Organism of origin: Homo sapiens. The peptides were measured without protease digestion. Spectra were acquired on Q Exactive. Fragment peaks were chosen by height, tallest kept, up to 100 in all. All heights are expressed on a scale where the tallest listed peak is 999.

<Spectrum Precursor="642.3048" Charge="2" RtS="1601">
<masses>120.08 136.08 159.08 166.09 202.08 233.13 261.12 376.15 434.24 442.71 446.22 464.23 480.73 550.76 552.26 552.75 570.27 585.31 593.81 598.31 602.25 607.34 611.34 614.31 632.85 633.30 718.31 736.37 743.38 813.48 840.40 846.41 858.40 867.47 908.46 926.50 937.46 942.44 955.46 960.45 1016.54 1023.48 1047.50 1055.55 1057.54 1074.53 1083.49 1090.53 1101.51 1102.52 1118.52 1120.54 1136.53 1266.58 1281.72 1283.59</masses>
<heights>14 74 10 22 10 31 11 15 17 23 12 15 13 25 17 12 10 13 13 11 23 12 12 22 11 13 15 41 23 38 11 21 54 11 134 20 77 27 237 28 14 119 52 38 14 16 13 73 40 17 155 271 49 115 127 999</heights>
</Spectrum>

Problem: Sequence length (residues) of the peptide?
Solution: Residue count: 11.

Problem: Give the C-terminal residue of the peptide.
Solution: Phenylalanine, written F.

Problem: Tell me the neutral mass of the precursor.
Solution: It is 1282.595 Da, since (m/z − 1.00728) × 2 gives that value.

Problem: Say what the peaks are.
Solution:
m/z 120.08: imm. F
m/z 136.08: imm. Y
m/z 166.09: y1
m/z 233.13: a2
m/z 261.12: b2
m/z 376.15: b3
m/z 446.22: y8-NH3 2+
m/z 480.73: b8 2+
m/z 550.76: b10-H2O 2+
m/z 552.26: y10-NH3 2+
m/z 633.30: parent-H2O 2+
m/z 718.31: b6
m/z 846.41: b7
m/z 908.46: y8
m/z 942.44: b8-H2O
m/z 960.45: b8
m/z 1023.48: y9
m/z 1090.53: a10
m/z 1101.51: b10-NH3
m/z 1102.52: y10-H2O
m/z 1118.52: b10
m/z 1120.54: y10
m/z 1283.59: parent

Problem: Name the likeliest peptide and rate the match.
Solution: YPDARDKNSAF
Assignment confidence: 99%

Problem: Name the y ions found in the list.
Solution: y1, y8, y9 and y10.